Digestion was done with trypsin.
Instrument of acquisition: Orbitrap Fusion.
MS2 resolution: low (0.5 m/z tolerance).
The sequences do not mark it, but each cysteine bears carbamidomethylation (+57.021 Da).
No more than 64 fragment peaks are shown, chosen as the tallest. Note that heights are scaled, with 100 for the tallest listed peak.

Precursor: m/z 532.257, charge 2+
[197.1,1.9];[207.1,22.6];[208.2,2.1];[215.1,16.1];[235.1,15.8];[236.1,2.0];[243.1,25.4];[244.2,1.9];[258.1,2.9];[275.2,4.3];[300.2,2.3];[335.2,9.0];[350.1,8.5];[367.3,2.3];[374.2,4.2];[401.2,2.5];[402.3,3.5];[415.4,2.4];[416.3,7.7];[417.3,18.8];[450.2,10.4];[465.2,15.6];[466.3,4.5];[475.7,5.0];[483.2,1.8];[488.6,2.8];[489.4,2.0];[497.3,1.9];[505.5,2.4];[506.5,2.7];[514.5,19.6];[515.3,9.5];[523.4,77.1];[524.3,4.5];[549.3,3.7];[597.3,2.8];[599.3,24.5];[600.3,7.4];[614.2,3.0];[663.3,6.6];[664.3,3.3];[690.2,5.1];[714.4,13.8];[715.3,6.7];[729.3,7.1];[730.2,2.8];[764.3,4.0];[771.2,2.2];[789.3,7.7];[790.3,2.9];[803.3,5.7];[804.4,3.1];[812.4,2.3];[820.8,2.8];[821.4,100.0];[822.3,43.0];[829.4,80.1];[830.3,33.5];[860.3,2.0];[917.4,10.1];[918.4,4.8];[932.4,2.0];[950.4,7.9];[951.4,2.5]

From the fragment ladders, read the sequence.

Given a precursor m/z of 532.257 and a charge of 2+, the neutral mass equals 1062.499 Da.

Start at 19.018 (water plus a proton) and follow the y series from the C-terminus:
y ion 335.2: +316.2 = maybe C(+57.02) + R; order not shown
y ion 450.2: +115.0 = D
y ion 549.3: +99.1 = V
y ion 663.3: +114.0 = N
y ion 764.3: +101.0 = T
y ion 821.4: +57.1 = G
y ion 950.4: +129.0 = E
Beyond the last y ion, up to the whole peptide (MH+): 113.1 = L/I

b series | from N-terminus | start H+ (1.007):
b2 243.1: +242.1 = maybe E + L/I, or K/Q + N; order not shown
b3 300.2: +57.1 = G
b4 401.2: +101.0 = T
b ion 729.3: +328.1 = an unresolved gap
b ion 860.3: +131.0 = M
b ion 917.4: +57.1 = G
What remains between the final b ion and the whole peptide (MH+, less water)? 128.1 = K/Q

Match = LEGTNVDMGK, mass (calc.) = 1062.502 Da. The mass differences alone cannot distinguish L from I or K from Q.

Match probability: 0.99
Ions assigned: [(335.2, "y3+"), (450.2, "y4+"), (549.3, "y5+"), (275.2, "y5++"), (663.3, "y6+"), (764.3, "y7+"), (821.4, "y8+"), (950.4, "y9+"), (475.7, "y9++"), (243.1, "b2+"), (300.2, "b3+"), (401.2, "b4+"), (729.3, "b7+"), (860.3, "b8+"), (917.4, "b9+"), (803.3, "y8-H2O+"), (932.4, "y9-H2O+"), (497.3, "b5-H2O+"), (597.3, "b6-NH3+"), (215.1, "a2+"), (523.4, "p-H2O++"), (664.3, "y6+ M+1"), (730.2, "b7+ M+1"), (822.3, "y8+ M+1"), (918.4, "b9+ M+1"), (951.4, "y9+ M+1")]